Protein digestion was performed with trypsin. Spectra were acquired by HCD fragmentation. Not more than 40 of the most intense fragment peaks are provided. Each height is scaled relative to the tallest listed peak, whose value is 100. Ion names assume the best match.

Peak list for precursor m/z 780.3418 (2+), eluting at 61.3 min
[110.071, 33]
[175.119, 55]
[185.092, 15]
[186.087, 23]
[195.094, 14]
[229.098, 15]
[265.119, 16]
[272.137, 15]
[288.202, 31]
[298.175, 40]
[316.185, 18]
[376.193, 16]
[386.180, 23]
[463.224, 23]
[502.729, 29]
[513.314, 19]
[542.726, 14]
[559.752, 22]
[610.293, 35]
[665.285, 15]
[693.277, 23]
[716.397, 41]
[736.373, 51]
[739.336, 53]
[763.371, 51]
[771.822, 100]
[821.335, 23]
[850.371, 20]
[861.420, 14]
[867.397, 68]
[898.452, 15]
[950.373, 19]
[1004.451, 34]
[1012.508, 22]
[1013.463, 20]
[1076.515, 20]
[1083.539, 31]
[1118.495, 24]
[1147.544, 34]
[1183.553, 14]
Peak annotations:
110.071 immonium H
175.119 y(1)
186.087 GQ internal
229.098 a(2)
272.137 y(2)-NH3
376.193 y(3)
463.224 y(4)
502.729 y(8)(2+)
559.752 y(9)(2+)
610.293 y(5)
665.285 a(6)
693.277 b(6)
739.336 y(6)
771.822 prec-NH3(2+)
821.335 b(7)
850.371 y(7)-NH3
867.397 y(7)
950.373 b(8)
1004.451 y(8)
1118.495 y(9)
Assignment: C[Pyro-carbamidomethyl]IGQNHQEFSSNR
Estimated probability: 70%